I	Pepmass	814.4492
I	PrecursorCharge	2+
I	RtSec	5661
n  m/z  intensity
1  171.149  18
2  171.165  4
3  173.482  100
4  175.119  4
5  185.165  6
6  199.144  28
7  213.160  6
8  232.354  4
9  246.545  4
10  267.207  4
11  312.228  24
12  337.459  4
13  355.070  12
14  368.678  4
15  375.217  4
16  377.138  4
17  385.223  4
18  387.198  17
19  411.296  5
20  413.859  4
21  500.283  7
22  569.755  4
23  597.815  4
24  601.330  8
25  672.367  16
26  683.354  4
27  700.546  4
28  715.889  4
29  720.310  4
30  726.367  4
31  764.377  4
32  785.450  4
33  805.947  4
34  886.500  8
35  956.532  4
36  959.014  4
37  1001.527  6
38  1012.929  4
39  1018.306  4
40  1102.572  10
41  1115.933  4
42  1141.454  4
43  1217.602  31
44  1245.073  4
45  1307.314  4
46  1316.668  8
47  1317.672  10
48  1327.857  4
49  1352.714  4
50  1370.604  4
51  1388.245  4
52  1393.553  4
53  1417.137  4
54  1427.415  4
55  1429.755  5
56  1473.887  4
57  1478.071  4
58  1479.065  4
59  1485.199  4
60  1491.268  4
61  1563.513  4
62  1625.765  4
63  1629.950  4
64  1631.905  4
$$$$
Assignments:
y1+ +R	175.119
y3+ +PD	387.198
y4+ +L	500.283
y5+ +T	601.330
y6+ +A	672.367
y7+ +L	785.450
y8+ +T	886.500
y9+ +D	1001.527
y10+ +T	1102.572
y11+ +D	1217.602
y12+ +V	1316.668
y13+ +L	1429.755
b2+ +VV	199.144
b3+ +L	312.228
b4+ +V	411.296
b9+	956.532
a2+	171.149
internal VL-CO	185.165
internal VL	213.160
y12+ isotope	1317.672
Rank 1: VVLVDTDTLATLPDR
How sure: 0.99
Formula: C71H122N18O25
Calculated monoisotopic mass: 1626.8829 Da
Bond coverage: 12 of 14
From protein: 3-dehydroquinate synthase, chloroplastic (CHLRE_08g368950v5, A8J463)
Measured neutral mass: 1626.884 Da

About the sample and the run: Species sampled: Chlamydomonas reinhardtii. The sample: material: soluble secretome of mating gametes; extract: SDS-PAGE gel slice, tryptic digest. Proteins were proteolysed with trypsin. Instrument: Orbitrap Fusion, HCD.